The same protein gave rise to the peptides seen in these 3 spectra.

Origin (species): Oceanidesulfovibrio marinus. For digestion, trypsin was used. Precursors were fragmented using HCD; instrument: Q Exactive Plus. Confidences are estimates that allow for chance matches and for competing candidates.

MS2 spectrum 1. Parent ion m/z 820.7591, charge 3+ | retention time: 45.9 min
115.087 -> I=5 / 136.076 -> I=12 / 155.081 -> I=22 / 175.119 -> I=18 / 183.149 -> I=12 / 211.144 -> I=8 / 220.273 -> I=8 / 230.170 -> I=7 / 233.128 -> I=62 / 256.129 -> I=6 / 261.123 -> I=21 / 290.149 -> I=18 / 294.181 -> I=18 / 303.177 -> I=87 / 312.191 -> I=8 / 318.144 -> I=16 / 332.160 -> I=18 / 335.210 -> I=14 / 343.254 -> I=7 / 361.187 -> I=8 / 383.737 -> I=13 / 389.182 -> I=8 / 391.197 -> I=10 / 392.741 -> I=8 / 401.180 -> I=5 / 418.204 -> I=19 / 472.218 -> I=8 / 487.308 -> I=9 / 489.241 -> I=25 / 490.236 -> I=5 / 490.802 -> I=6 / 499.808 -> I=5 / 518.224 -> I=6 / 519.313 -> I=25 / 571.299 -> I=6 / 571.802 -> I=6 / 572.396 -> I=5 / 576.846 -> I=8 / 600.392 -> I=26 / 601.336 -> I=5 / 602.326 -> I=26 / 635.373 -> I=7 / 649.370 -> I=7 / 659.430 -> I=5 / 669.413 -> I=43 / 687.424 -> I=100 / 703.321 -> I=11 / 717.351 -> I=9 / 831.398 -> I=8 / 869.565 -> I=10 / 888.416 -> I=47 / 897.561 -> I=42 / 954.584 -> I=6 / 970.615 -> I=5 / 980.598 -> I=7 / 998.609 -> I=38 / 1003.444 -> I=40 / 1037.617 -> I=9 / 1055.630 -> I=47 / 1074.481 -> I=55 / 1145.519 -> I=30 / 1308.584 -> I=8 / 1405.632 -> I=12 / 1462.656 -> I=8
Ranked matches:
- (tmt)-IGSLSPLTGPYAADGNDIAN(deam)GAR | 99%
Fragment assignments:
- 136.076: imm(Y)
- 155.081: int. GP
- 175.119: y1
- 183.149: int. PL-CO
- 211.144: int. PL
- 230.170: whole tag
- 233.128: int. PY-CO
- 256.129: int. TGP
- 261.123: int. PY
- 294.181: int. PLT-H2O
- 303.177: y3
- 312.191: int. PLT
- 318.144: int. GPY
- 332.160: int. PYA
- 343.254: b1
- 389.182: int. GPYA
- 401.180: y4-NH3
- 418.204: y4
- 472.218: y5-NH3
- 487.308: b3
- 489.241: y5
- 518.224: int. PYAAD
- 572.396: a4
- 600.392: b4
- 602.326: y6
- 659.430: a5
- 669.413: b5-H2O
- 687.424: b5
- 703.321: y14(2+)
- 717.351: y7
- 831.398: y8
- 869.565: a7
- 888.416: y9
- 897.561: b7
- 970.615: a8
- 980.598: b8-H2O
- 998.609: b8
- 1003.444: y10
- 1037.617: b9-H2O
- 1055.630: b9
- 1074.481: y11
- 1145.519: y12
- 1308.584: y13
- 1405.632: y14
- 1462.656: y15

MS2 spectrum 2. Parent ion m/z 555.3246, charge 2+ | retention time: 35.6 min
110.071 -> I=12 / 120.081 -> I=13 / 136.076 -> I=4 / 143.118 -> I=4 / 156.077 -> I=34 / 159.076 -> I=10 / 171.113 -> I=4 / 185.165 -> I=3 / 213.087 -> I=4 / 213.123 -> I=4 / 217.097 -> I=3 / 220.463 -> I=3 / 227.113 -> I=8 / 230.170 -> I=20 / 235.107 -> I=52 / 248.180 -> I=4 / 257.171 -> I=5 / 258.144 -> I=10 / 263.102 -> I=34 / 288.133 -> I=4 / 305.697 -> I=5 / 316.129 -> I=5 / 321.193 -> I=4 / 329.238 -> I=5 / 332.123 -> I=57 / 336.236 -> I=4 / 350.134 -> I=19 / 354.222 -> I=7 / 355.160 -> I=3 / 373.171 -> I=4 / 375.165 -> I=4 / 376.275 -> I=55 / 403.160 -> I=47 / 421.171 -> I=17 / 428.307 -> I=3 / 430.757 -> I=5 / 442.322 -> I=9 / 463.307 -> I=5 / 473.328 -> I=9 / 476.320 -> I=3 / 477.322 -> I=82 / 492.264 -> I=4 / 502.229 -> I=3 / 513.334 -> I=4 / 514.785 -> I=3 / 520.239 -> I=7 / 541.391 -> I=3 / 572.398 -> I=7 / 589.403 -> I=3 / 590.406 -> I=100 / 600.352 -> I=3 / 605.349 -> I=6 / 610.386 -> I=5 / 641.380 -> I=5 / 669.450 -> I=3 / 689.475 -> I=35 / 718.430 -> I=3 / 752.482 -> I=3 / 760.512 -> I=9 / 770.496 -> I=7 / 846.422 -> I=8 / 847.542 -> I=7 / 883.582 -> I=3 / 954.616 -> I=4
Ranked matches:
- DFSAVLTK(tmt) | 99%
Fragment assignments:
- 120.081: imm(F)
- 143.118: int. AV-CO
- 159.076: int. SA
- 171.113: int. AV
- 230.170: whole tag
- 235.107: a2
- 258.144: int. SAV
- 263.102: b2
- 332.123: b3-H2O
- 336.236: y4-H2O(2+)
- 350.134: b3
- 376.275: y1
- 403.160: b4-H2O
- 421.171: b4
- 477.322: y2
- 502.229: b5-H2O
- 520.239: b5
- 572.398: y3-H2O
- 590.406: y3
- 689.475: y4
- 760.512: y5
- 847.542: y6

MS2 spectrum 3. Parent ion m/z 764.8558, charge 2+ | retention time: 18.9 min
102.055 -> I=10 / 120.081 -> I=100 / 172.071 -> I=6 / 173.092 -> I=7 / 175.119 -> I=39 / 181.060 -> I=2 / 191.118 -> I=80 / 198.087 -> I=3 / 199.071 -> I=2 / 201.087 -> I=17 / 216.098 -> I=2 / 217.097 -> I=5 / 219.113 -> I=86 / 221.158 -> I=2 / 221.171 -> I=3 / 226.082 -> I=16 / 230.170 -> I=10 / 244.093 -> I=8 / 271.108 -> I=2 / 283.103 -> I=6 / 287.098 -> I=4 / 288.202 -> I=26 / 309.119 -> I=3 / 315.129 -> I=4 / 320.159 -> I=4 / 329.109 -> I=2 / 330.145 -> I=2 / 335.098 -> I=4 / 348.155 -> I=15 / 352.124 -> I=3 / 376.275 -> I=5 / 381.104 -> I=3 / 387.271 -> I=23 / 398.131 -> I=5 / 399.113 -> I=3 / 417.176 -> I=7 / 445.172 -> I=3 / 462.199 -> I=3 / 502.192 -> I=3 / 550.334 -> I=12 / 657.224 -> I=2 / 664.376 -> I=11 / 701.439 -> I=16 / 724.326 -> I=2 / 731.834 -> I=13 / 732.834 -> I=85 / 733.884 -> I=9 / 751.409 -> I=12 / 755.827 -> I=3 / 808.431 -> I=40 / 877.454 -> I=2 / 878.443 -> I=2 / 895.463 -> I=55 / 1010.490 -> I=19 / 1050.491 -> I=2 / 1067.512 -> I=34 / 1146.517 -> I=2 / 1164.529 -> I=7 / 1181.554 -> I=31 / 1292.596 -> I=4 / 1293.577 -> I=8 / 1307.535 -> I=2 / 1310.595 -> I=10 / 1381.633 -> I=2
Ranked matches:
- FAENGDSGSNYVIR | 99%
Fragment assignments:
- 102.055: imm(E)
- 120.081: imm(F)
- 172.071: int. NG
- 173.092: int. AE-CO
- 175.119: y1
- 191.118: a2
- 201.087: int. AE
- 216.098: int. EN-CO
- 219.113: b2
- 226.082: int. EN-H2O
- 244.093: int. EN
- 287.098: int. NGD
- 288.202: y2
- 315.129: int. AEN
- 320.159: a3
- 330.145: b3-H2O
- 348.155: b3
- 387.271: y3
- 445.172: b4-NH3
- 462.199: b4
- 502.192: b5-NH3
- 550.334: y4
- 664.376: y5
- 751.409: y6
- 808.431: y7
- 877.454: y8-H2O
- 878.443: y8-NH3
- 895.463: y8
- 1010.490: y9
- 1050.491: y10-NH3
- 1067.512: y10
- 1164.529: y11-NH3
- 1181.554: y11
- 1292.596: y12-H2O
- 1293.577: y12-NH3
- 1310.595: y12
- 1381.633: y13

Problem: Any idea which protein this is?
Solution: Branched-chain amino acid ABC transporter substrate-binding protein (DQK91_04950, A0A6P1ZNW6).

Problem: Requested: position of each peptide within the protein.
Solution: IGSLSPLTGPYAADGNDIANGAR (30-52), DFSAVLTK (207-214), FAENGDSGSNYVIR (345-358).

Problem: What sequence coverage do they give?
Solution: The protein has 377 residues and they cover 45 of them (12%).